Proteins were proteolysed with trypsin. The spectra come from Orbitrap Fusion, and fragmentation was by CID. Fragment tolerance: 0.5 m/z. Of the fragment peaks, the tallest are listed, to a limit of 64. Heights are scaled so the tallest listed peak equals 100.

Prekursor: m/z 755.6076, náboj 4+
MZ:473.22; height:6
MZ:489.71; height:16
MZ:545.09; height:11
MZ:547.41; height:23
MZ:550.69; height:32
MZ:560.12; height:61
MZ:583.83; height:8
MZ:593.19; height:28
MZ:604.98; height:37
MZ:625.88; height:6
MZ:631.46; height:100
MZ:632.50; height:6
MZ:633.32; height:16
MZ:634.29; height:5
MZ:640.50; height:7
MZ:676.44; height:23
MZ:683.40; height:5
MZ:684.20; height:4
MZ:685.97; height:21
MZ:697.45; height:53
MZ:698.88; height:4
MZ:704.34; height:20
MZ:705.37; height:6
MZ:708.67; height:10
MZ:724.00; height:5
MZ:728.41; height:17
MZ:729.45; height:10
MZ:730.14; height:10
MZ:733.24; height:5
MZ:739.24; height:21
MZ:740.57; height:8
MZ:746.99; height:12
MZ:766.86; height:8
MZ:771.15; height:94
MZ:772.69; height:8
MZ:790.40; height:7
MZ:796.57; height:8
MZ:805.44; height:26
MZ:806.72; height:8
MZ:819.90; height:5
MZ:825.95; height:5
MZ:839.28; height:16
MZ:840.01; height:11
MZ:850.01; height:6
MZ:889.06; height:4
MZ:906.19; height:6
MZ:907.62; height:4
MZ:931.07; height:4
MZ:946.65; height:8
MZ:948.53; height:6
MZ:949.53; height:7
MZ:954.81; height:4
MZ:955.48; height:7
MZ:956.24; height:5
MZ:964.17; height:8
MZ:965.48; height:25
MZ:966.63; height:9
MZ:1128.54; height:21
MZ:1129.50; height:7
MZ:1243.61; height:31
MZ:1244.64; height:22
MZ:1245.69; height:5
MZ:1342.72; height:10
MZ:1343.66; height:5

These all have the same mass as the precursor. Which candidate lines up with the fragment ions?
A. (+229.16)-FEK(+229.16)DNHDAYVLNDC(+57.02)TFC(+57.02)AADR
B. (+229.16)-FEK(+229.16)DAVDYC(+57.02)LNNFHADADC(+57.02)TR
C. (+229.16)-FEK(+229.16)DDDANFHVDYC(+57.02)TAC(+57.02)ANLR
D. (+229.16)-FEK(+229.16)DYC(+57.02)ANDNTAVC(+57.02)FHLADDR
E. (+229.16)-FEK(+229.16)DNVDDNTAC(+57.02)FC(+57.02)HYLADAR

The answer is C. Count the b and y ions that match: 9 for A, 7 for B, 29 for C, 4 for D and 7 for E.

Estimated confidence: 99%
Identified fragments: y4 (473.22), y5 (633.32), y6 (704.34), y7 (805.44), y8 (965.48), y9 (1128.54), y10 (1243.61), y11 (1342.72), y12^2+ (740.57), y16^2+ (964.17), b4^2+ (489.71), b5^2+ (547.41), b7^2+ (640.50), b8^2+ (697.45), b9^2+ (771.15), b10^3+ (560.12), b11^2+ (889.06), b11^3+ (593.19), b12^2+ (946.65), b12^3+ (631.46), b13^3+ (685.97), b14^3+ (739.24), b6^2+ or y15^3+ (604.98), y5 isotope (634.29), y6 isotope (705.37), y8 isotope (966.63), y9 isotope (1129.50), y10 isotope (1244.64), y11 isotope (1343.66)